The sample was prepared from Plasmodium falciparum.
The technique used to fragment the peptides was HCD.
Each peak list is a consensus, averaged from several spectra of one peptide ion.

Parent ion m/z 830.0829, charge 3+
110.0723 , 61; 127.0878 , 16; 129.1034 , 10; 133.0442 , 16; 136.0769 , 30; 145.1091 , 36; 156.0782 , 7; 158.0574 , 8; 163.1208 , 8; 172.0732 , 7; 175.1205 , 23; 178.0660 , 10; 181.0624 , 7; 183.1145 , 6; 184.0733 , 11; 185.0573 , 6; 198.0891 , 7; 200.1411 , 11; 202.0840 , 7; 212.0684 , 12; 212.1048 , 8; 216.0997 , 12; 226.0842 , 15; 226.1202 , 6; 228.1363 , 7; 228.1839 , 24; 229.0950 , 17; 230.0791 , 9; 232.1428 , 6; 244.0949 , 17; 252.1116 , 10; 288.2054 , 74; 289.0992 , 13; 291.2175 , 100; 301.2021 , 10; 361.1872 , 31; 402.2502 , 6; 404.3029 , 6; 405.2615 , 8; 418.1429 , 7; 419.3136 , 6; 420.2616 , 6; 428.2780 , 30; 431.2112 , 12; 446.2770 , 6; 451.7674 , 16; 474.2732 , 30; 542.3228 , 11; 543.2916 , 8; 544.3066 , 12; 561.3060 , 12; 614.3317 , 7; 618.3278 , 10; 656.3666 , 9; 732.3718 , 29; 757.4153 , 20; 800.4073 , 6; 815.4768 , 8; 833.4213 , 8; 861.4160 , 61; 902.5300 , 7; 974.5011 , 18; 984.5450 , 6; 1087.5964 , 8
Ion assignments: 110.0723 imm(H); 133.0442 imm(C(cam)); 145.1091 intact tag; 172.0732 internal GN; 198.0891 internal TN-H2O; 200.1411 internal NI-CO; 216.0997 internal TN; 226.0842 internal NE-H2O; 228.1363 internal NI; 229.0950 internal NN; 232.1428 b1; 244.0949 internal NE; 252.1116 internal NH; 289.0992 internal C[+57.0215]Q; 291.2175 y1; 361.1872 b2; 418.1429 internal C[+57.0215]QE; 428.2780 y2; 446.2770 a3; 474.2732 b3; 542.3228 y3; 543.2916 b4-H2O; 561.3060 b4; 618.3278 b5; 656.3666 y4; 732.3718 b6; 757.4153 y5; 833.4213 a7; 861.4160 b7; 974.5011 b8; 984.5450 y7; 1087.5964 b9
Best hit: [+144.1021]-SEISGNEIIC[+57.0215]QENITNNHK[+144.1021] (99%)
Modifications: an iTRAQ 4-plex tag on the N-terminus, carbamidomethylation on C10 and an iTRAQ 4-plex tag on K19
Intensity explained: 62%
Bonds covered: 15 of 18
Residues the ladder does not order: C10-E12, N13-I14